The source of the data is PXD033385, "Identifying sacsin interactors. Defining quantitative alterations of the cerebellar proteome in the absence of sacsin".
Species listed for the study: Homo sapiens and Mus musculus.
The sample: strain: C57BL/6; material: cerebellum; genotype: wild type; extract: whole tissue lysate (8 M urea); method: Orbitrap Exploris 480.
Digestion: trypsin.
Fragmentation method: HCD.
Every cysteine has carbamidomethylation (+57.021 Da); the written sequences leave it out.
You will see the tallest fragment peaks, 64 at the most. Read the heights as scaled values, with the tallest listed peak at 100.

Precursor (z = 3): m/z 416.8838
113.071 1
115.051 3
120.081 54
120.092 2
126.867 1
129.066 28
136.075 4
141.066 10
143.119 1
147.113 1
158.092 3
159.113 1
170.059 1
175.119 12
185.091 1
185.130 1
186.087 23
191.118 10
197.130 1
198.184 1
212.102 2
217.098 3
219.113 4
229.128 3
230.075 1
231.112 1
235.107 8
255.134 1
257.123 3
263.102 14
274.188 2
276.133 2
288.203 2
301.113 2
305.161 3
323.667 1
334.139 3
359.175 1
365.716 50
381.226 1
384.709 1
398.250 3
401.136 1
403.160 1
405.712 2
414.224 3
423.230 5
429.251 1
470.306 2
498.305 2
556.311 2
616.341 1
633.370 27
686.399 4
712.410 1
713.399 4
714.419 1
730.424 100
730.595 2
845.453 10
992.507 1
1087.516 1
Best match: AGGAFDPYT(-18.01)LVR
Certainty: probable
Could also be: -
Calculated mass: 1247.6299 Da | Matched intensity: 86% | Bond coverage: 9 of 11 | Measured neutral mass: 1247.630 Da
Marked peaks:
ion	m/z
GG internal	115.051
imm. F	120.081
b2	129.066
imm. Y	136.075
a3	158.092
y1	175.119
b3	186.087
AF-CO internal	191.118
T(-18.01)L internal	197.130
AF internal	219.113
a4	229.128
FD-CO internal	235.107
b4	257.123
FD internal	263.102
y2	274.188
GAF internal	276.133
AFD internal	334.139
y6++	365.716
y7-H2O++	414.224
y7++	423.230
y4	470.306
PYT(-18.01)LV internal	556.311
y5-NH3	616.341
y5	633.370
y6-H2O	712.410
y6-NH3	713.399
y6	730.424
y7	845.453
y8	992.507